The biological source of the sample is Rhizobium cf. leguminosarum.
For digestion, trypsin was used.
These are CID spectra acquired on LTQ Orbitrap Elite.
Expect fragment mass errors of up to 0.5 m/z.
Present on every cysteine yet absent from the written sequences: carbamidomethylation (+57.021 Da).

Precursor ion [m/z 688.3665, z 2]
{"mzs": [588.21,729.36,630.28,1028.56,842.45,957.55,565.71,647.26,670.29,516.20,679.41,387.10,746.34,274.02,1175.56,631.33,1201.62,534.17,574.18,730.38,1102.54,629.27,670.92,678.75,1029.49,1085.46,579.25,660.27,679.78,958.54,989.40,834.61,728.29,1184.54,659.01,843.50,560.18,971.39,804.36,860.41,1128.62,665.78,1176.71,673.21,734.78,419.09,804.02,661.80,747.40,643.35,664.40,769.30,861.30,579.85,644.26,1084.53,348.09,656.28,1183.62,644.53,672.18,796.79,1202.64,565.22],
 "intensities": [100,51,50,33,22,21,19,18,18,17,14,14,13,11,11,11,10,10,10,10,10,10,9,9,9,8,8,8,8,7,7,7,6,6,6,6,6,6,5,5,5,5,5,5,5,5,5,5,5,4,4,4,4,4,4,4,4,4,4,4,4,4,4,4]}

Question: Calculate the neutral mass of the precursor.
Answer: 1374.718 Da [(m/z − 1.00728) × 2].

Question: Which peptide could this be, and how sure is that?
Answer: SIM[Oxidation]ADLVNEIVR (firm)

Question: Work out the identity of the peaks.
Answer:
588.21: y10^2
729.36: y6
630.28: y5
1028.56: y9
842.45: y7
957.55: y8
647.26: b6
516.20: b5-H2O or y4
679.41: precursor-H2O^2
387.10: y3
746.34: b7
274.02: y2
1175.56: y10
631.33: y5 13C
1201.62: b11
534.17: b5
730.38: y6 13C
1102.54: b10
629.27: b6-H2O
1029.49: y9 13C
1085.46: b10-NH3
579.25: y10-H2O^2
958.54: y8 13C
989.40: b9
728.29: b7-H2O
1184.54: b11-NH3
843.50: y7 13C
971.39: b9-H2O
860.41: b8
1176.71: y10 13C
419.09: b4
747.40: b7 13C
1084.53: b10-H2O
348.09: b3
1183.62: b11-H2O
1202.64: b11 13C

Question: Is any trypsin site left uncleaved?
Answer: None were missed.

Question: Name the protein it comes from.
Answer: Trigger factor (tig, A0A1S9G7I1, Rhizobium laguerreae), residues 61 to 72; number of other genes with the same peptide: 1.

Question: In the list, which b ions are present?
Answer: b3, b4, b5, b6, b7, b8, b9, b10 and b11.